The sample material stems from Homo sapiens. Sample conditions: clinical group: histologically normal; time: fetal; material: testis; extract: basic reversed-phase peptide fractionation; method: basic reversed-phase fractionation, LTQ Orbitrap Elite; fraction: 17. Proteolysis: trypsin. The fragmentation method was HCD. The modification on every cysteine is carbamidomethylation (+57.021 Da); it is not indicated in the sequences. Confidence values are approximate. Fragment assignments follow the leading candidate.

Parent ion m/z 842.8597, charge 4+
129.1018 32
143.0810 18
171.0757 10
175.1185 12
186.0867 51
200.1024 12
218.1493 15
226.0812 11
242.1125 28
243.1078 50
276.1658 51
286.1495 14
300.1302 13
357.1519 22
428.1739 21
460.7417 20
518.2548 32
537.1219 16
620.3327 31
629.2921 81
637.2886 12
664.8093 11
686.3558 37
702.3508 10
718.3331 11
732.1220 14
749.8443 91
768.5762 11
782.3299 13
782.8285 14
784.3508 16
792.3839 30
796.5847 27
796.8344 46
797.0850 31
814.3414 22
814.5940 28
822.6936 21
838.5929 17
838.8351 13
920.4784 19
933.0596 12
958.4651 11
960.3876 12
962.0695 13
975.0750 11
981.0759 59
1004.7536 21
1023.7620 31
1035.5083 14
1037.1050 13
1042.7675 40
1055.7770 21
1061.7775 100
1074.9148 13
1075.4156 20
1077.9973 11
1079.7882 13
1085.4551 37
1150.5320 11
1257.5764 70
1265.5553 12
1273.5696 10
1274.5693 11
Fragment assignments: 1061.7775 y30^3, 981.0759 y26^3, 276.1658 y2, 186.0867 b2, 243.1078 b3, 796.8344 y30^4+i, 1042.7675 y29^3, 1085.4551 y31^3, 518.2548 y9^2, 1023.7620 y28^3, 620.3327 y5, 797.0850 y30^4+2i, 792.3839 y7, 814.5940 y31^4+i, 796.5847 y30^4, 814.3414 y31^4, 357.1519 b5, 822.6936 y21^3, 1004.7536 y27^3, 460.7417 y8^2, 920.4784 y8, 838.5929 precursor-NH3^4, 784.3508 y20^3, 1035.5083 y9, 300.1302 b4, 962.0695 y25^3, 782.3299 y29^4, 175.1185 y1, 200.1024 int(AQ), 933.0596 y24^3, 1265.5553 y11, 1150.5320 y10, 718.3331 y6-NH3
Assignment: [Carbamyl]-AAGGGAGSSEDDAQSRRDEQDDDDKGDSKETR
Chance of being right: 99%
PTMs: carbamylation on the N-terminus
Protein: Golgi phosphoprotein 3 (GOLPH3, Q9H4A6)
Protein positions: 28-59
Species: Homo sapiens
Stretches of unproven order: S9-D11, A13-D21, G26-D27, S28-E30